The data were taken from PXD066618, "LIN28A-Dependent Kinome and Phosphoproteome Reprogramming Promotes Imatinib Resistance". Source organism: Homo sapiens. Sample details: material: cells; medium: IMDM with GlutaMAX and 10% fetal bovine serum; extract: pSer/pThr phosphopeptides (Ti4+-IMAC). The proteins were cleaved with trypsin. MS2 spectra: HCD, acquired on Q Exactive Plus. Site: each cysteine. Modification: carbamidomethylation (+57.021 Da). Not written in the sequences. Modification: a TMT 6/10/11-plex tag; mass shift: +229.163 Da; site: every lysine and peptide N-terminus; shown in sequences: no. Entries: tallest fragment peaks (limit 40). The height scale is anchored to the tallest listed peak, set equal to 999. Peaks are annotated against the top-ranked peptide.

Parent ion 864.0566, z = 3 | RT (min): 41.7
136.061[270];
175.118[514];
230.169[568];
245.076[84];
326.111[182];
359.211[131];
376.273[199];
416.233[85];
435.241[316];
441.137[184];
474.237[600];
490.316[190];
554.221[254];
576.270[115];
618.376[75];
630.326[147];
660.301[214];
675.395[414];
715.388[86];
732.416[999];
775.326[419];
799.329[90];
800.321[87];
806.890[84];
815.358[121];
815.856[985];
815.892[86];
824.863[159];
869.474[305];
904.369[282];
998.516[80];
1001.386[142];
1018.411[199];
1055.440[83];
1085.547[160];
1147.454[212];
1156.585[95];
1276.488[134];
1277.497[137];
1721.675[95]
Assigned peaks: {"y1": 376.273, "y2": 490.316, "y3": 618.376, "y4": 675.395, "y5": 732.416, "y6": 869.474, "y6²⁺": 435.241, "y7": 998.516, "y8": 1085.547, "y9": 1156.585, "b1": 359.211, "b2": 474.237, "b4": 660.301, "b5": 775.326, "b6": 904.369, "b7": 1018.411, "b8": 1147.454, "b9": 1276.488, "b14": 1721.675, "y5-NH3": 715.388, "b7-NH3": 1001.386, "internal-ED": 245.076, "intact tag": 230.169, "b9 isotope": 1277.497}
Top hit: EDGEDENEEGTASEHGGQNK
Confidence: 99%
Monoisotopic mass: 2589.1469 Da
Precursor error: +0.4 ppm
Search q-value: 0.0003
Protein: Fanconi anemia group I protein (FANCI, Q9NVI1)
Observed mass: 2589.148 Da
Order taken from the database: G3-E4, G10-T11